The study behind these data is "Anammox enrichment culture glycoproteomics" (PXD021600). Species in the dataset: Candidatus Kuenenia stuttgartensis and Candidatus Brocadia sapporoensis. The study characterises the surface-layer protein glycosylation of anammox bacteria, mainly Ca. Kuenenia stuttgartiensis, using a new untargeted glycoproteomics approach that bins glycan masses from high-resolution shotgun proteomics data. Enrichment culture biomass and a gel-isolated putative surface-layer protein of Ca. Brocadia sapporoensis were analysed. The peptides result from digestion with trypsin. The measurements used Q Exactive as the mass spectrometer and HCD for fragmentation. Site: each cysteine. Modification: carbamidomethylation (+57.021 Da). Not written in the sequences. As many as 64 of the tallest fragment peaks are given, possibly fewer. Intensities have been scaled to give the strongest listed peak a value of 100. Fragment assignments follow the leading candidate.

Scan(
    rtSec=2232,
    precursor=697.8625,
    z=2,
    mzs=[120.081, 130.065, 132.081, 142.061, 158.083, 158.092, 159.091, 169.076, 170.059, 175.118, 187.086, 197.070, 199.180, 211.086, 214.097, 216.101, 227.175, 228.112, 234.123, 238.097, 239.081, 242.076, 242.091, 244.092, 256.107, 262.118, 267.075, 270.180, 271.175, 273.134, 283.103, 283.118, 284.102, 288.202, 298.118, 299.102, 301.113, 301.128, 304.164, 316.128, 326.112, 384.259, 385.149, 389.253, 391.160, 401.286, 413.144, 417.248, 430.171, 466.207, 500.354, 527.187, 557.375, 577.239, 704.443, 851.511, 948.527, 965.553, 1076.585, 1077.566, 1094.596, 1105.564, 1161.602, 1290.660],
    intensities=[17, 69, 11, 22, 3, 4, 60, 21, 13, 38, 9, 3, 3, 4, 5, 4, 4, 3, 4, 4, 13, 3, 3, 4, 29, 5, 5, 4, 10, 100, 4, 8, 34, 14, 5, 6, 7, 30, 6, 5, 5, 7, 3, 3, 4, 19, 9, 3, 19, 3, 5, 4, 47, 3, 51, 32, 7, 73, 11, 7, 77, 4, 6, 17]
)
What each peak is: 273.134 (a(2)), 1094.596 (y(9)), 965.553 (y(8)), 159.091 (immonium W), 704.443 (y(6)), 557.375 (y(5)), 175.118 (y(1)), 284.102 (b(2)-NH3), 851.511 (y(7)), 301.128 (b(2)), 430.171 (b(3)), 401.286 (y(3)), 120.081 (immonium F), 288.202 (y(2)), 1076.585 (y(9)-H2O), 271.175 (y(2)-NH3), 413.144 (b(3)-NH3), 283.118 (b(2)-H2O), 948.527 (y(8)-NH3), 1077.566 (y(9)-NH3), 384.259 (y(3)-NH3), 304.164 (internal FGV), 500.354 (y(4)), 298.118 (internal WE-H2O), 262.118 (internal NF), 316.128 (internal WE), 244.092 (internal EN), 158.092 (y(1)-NH3), 234.123 (internal NF-CO), 270.180 (internal GVI), 391.160 (internal ENF), 527.187 (b(4)-NH3), 227.175 (internal IL), 577.239 (internal WENF), 199.180 (internal IL-CO), 417.248 (internal FGVI), 466.207 (internal NFFG)
Rank 1: NWENFFGVILR (99%)
Modifications: none
Chemical formula: C67H95N17O16
Theoretical neutral mass: 1393.7143 Da
Mass error: -2.7 ppm
Explained intensity: 73%
Cleavages seen: 9 of 10
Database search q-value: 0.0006
Precursor neutral mass: 1393.710 Da
Order not fixed by the main ion series: N1-W2